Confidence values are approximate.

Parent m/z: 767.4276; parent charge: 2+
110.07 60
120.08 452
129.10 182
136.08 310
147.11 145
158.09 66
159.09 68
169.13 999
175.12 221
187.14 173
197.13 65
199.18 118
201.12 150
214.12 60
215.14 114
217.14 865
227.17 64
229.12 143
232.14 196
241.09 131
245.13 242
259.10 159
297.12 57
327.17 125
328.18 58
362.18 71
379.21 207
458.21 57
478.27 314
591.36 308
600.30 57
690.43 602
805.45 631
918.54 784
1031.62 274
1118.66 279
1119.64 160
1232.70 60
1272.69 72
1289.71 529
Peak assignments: 120.08: immonium F; 158.09: y1-17; 175.12: y1; 199.18: internal-LL-28; 201.12: internal-SL; 217.14: a2; 227.17: internal-LL; 229.12: internal-LD; 232.14: y2; 241.09: internal-GNS-18; 245.13: b2; 259.10: internal-GNS; 328.18: internal-LDV; 362.18: y3-17; 379.21: y3; 478.27: y4; 591.36: y5; 690.43: y6; 805.45: y7; 918.54: y8; 1031.62: y9; 1118.66: y10; 1232.70: y11; 1272.69: y12-17; 1289.71: y12
Top candidate: LMGNSLLDVIVFGR
How sure: 0.99
Other possibilities: none
PTMs: none | Molecular formula: C69H116N18O19S | Monoisotopic mass: 1532.8385 Da | Intensity explained: 73% | Backbone bonds with an ion: 12 of 13 | Residues whose order the peaks leave open: L1-M2

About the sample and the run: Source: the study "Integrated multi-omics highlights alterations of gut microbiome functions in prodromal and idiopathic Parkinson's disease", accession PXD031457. Recorded for this sample: organism: human gut metagenome; material: feces. The protein sample was treated with trypsin for digestion. Instrument = Q Exactive HF.